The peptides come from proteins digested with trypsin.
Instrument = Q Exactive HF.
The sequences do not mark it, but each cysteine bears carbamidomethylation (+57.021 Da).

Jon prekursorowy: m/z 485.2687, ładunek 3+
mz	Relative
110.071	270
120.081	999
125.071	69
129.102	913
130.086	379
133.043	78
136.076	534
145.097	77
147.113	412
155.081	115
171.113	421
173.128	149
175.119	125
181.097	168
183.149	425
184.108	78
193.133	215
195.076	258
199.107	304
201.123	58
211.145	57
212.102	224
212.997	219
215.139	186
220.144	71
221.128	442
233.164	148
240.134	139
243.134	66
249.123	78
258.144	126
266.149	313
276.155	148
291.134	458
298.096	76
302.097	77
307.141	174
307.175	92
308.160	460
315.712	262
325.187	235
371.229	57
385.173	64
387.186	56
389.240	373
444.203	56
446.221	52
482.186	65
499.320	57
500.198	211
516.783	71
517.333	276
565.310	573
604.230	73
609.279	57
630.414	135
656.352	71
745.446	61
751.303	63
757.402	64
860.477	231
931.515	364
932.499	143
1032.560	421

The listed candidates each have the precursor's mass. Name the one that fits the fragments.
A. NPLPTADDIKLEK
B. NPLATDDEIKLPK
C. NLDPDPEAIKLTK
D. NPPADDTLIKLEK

Selected: A, NPLPTADDIKLEK. Series b and y, matched ions: 14 for A, 4 for B, 1 for C and 7 for D.

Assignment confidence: very strong
What each peak is:
  129.102 y1-H2O
  130.086 y1-NH3
  147.113 y1
  184.108 a2
  195.076 b2-NH3
  212.102 b2
  258.144 y2-H2O
  276.155 y2
  302.097 internal-ADD
  307.175 b3-H2O
  308.160 b3-NH3
  315.712 y5++
  325.187 b3
  371.229 y3-H2O
  385.173 internal-PTAD
  389.240 y3
  499.320 y4-H2O
  500.198 internal-PTADD
  516.783 y9++
  517.333 y4
  565.310 y10++
  630.414 y5
  745.446 y6
  860.477 y7
  931.515 y8
  1032.560 y9